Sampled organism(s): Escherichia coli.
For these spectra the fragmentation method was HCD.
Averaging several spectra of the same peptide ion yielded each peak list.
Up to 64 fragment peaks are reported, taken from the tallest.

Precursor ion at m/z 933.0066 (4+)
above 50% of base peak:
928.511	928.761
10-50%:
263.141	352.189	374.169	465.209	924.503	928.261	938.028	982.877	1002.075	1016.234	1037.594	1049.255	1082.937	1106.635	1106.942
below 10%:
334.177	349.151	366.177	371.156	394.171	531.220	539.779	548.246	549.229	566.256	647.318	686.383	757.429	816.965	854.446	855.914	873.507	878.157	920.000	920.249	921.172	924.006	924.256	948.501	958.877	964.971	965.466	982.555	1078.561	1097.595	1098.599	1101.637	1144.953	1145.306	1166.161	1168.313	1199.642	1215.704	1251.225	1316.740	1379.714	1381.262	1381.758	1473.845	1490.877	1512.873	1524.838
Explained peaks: y15++ 816.965, y16++ 873.507, y17++ 938.028, y18++ 1002.075, y19++ 1037.594, y20++ 1101.637, y21++ 1166.161, y22++ 1215.704, y23++ 1251.225, y24++ 1316.740, y24+++ 878.157, y25++ 1381.262, y25+++ 921.172, y26+++ 958.877, y27+++ 982.555, y28+++ 1016.234, y29+++ 1049.255, y30+++ 1082.937, y32+++ 1144.953, b4-H2O 394.171, b5-H2O 465.209, b6-H2O 566.256, parent-H2O++++ 928.511, parent-NH3++++ 928.761, internal YV 263.141, internal IGY 334.177, internal IEM 374.169, y27+++ 13C 982.877, y32+++ 13C 1145.306, y25++ 13C 1381.758
Best hit: QPAN(deam)ATVTAIEMAVEKAKEIGYPLVVRPSYVLGGR
Probability: 0.99
Chemical formula: C167H274N44O50S
Explained intensity: 66%
Bond coverage: 17 of 34
From protein: Carbamoyl phosphate synthase large chain (carB, P00968)
Residues whose order the peaks leave open: Q1-A3, N4-A5, G21-R35